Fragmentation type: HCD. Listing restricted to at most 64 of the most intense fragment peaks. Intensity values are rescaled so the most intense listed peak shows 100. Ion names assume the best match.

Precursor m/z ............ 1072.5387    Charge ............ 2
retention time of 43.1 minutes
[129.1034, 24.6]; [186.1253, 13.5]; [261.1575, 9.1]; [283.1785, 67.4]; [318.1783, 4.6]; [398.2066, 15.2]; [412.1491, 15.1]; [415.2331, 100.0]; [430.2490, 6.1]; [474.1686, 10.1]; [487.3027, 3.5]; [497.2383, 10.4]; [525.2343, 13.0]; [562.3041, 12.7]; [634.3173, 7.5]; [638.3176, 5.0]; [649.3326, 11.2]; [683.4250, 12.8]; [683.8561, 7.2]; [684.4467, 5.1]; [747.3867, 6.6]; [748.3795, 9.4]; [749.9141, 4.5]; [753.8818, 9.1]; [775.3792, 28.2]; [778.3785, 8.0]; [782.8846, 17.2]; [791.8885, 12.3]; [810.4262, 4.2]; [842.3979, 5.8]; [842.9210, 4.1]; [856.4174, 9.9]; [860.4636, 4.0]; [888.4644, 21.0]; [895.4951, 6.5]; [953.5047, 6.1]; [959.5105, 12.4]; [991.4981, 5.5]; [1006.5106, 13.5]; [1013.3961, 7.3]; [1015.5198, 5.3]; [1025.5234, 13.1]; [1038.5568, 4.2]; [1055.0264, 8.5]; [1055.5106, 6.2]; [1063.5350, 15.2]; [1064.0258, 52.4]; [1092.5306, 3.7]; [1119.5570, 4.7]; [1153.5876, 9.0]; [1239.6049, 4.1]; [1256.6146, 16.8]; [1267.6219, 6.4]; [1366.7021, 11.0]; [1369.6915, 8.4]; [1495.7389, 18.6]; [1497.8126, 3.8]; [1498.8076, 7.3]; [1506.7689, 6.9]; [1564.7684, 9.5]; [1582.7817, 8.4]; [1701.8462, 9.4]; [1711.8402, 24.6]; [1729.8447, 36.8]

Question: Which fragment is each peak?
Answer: y2 +KN at 261.1575; y3 +G at 318.1783; y4 +P at 415.2331; y5 +F at 562.3041; y6 +S at 649.3326; y7 +E at 778.3785; y9 +NV at 991.4981; y10 +Q at 1119.5570; y11 +H at 1256.6146; y12 +I at 1369.6915; y13 +H at 1506.7689; y13++ at 753.8818; y14++ +L at 810.4262; y18++ at 959.5105; b5 at 412.1491; b6 +I at 525.2343; b7 +L at 638.3176; b8 +H at 775.3792; b9 +I at 888.4644; b10 +H at 1025.5234; b11 +Q at 1153.5876; b12 +N at 1267.6219; b12++ at 634.3173; b13 +V at 1366.7021; b13++ at 683.8561; b14 +E at 1495.7389; b14++ at 748.3795; b15 +S at 1582.7817; b15++ at 791.8885; b16 +F at 1729.8447; b19++ +PGK at 1006.5106; y4-NH3 at 398.2066; y11-NH3 at 1239.6049; b15-H2O at 1564.7684; b15-H2O++ at 782.8846; b16-H2O at 1711.8402; b16-H2O++ at 856.4174; a6 at 497.2383; a8 at 747.3867; a9 at 860.4636; a16 at 1701.8462; precursor-H2O++ at 1063.5350; precursor-NH3++ at 1064.0258; internal GK at 186.1253; internal PGK at 283.1785; internal FPGK at 430.2490

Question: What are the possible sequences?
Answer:
1. (-17.03)-QDAGGILHIHQNVESFPGKN, confident

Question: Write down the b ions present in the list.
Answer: b5, b6, b7, b8, b9, b10, b11, b12, b13, b14, b15, b16 and b19.

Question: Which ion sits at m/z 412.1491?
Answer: At m/z 412.1491 the ion is b5, which denotes the first 5 residues (QDAGG), charge 1+.

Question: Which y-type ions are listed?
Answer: y2, y3, y4, y5, y6, y7, y9, y10, y11, y12, y13, y14 and y18.